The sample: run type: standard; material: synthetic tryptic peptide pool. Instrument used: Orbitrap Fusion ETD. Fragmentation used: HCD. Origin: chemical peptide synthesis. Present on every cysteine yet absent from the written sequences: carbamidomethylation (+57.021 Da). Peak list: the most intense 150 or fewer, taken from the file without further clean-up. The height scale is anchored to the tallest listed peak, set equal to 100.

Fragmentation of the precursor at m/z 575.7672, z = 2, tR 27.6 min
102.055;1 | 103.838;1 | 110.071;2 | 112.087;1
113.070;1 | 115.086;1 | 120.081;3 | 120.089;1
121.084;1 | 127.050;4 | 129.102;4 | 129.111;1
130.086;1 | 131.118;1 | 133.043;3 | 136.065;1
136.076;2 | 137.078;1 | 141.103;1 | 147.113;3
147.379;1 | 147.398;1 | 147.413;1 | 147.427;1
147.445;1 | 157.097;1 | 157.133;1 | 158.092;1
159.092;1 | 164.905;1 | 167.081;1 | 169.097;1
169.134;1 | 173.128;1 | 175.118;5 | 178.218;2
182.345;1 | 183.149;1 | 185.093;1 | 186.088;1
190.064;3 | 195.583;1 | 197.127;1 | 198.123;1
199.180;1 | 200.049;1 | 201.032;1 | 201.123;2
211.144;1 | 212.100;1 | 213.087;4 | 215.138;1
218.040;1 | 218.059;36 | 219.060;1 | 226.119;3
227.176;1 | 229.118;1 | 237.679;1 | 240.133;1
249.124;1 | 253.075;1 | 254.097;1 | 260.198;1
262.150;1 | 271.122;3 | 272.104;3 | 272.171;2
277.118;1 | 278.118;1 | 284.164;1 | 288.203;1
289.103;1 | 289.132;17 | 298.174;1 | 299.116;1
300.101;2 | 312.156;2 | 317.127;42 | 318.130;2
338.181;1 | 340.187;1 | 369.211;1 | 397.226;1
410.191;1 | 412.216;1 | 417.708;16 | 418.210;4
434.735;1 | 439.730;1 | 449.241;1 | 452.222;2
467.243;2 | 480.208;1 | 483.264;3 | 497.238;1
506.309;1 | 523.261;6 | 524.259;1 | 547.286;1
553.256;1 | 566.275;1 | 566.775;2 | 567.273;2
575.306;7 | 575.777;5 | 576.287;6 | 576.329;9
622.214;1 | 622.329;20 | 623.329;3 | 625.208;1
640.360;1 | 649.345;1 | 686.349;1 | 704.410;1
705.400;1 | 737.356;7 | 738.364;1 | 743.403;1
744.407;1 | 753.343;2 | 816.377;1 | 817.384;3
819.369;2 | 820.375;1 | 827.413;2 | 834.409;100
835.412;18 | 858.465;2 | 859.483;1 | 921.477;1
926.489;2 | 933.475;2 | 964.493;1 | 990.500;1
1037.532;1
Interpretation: CGVPDVANYR
Assignment confidence: firm
Molecular formula: C48H75N15O16S | Calculated mass: 1149.5237 Da | Mass error: -3.3 ppm | Matched intensity: 74% | Bonds covered: 9 of 9 | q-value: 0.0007 | Precursor neutral mass: 1149.520 Da | Order not fixed by the main ion series: none
Annotation: 834.409 = y7 | 317.127 = b3 | 218.059 = b2 | 622.329 = y5 | 835.412 = y7 M+1 | 289.132 = a3 | 417.708 = y7^2 | 737.356 = y6 | 523.261 = y4 | 175.118 = y1 | 129.102 = int(GV-CO) | 418.210 = y7^2 M+1 | 213.087 = int(PD) | 133.043 = a1 | 623.329 = y5 M+1 | 190.064 = a2 | 817.384 = y7-NH3 | 933.475 = y8 | 467.243 = y8^2 | 136.076 = Y immonium | 318.130 = b3 M+1 | 452.222 = y3 | 312.156 = int(VPD) | 990.500 = y9 | 185.093 = int(PD-CO) | 219.060 = b2 M+1 | 200.049 = b2-H2O | 738.364 = y6 M+1 | 497.238 = int(PDVAN) | 299.116 = b3-H2O | 157.097 = int(GV) | 158.092 = y1-NH3 | 524.259 = y4 M+1 | 186.088 = int(AN) | 169.134 = int(VP-CO) | 338.181 = y2 | 129.111 = R immonium | 278.118 = int(NY) | 197.127 = int(VP) | 112.087 = R-NH3 immonium | 137.078 = Y immonium M+1